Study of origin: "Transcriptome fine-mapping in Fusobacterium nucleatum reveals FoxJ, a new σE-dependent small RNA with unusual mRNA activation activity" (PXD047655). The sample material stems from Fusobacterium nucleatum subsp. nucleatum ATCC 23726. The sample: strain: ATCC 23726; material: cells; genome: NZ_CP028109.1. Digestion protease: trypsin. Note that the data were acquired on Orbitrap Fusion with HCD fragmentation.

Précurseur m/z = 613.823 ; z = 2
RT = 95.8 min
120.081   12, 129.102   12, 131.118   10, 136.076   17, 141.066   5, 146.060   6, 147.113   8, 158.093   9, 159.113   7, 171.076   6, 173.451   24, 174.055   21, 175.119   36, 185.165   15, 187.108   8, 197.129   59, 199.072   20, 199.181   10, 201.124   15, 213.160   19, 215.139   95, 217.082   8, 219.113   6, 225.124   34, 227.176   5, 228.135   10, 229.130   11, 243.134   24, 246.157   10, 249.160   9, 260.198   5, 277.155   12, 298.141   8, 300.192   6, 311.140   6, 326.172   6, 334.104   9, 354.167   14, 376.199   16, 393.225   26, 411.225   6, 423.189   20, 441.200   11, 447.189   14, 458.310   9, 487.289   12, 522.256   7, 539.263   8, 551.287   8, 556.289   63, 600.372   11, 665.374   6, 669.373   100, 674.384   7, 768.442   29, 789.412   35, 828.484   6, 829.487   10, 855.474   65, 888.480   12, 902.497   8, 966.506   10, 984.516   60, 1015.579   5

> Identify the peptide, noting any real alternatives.
ELESVLYFAR 0.99

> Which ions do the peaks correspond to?
120.081 [immonium F], 136.076 [immonium Y], 158.093 [y1-NH3+], 159.113 [SV-CO internal], 175.119 [y1+], 185.165 [VL-CO internal], 187.108 [SV internal], 199.072 [ES-H2O internal], 213.160 [VL internal], 215.139 [a2+], 217.082 [ES internal], 219.113 [FA internal], 225.124 [b2-H2O+], 229.130 [y2-NH3+], 243.134 [b2+], 246.157 [y2+], 249.160 [LY-CO internal], 277.155 [LY internal], 300.192 [SVL internal], 311.140 [YF internal], 354.167 [b3-H2O+], 376.199 [y3-NH3+], 393.225 [y3+], 441.200 [b4-H2O+], 539.263 [y4-NH3+], 556.289 [y4+], 669.373 [y5+], 768.442 [y6+], 855.474 [y7+], 966.506 [y8-H2O+], 984.516 [y8+]